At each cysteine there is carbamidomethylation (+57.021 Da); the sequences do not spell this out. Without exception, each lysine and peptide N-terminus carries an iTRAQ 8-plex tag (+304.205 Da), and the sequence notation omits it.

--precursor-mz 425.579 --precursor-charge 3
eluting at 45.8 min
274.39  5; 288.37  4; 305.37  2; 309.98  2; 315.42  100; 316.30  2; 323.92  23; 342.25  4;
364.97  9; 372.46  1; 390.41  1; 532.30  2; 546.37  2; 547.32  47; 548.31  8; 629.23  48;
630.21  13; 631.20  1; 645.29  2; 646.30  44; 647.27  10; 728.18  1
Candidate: LEVPEDLR - 50%; alternatively LEVPEDIR - 50%
The sequence fits with Ile and with Leu.
Annotated peaks, taking the likeliest candidate: 315.42 (y5++), 629.23 (y5+), 547.32 (b2+), 646.30 (b3+), 323.92 (b3++), 630.21 (y5+ isotope), 647.27 (b3+ isotope), 364.97 (y6++), 548.31 (b2+ isotope), 288.37 (y2+), 532.30 (y4+)

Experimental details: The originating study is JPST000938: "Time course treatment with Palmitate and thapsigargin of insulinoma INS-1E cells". The sample was sourced from Rattus rattus. Recorded for this sample: material: INS-1E insulinoma cells; strain: INS-1E. The peptides come from proteins digested with trypsin. Instrument and fragmentation method: LTQ Orbitrap Velos, CID. The fragment scans are low resolution (about ±0.5 m/z).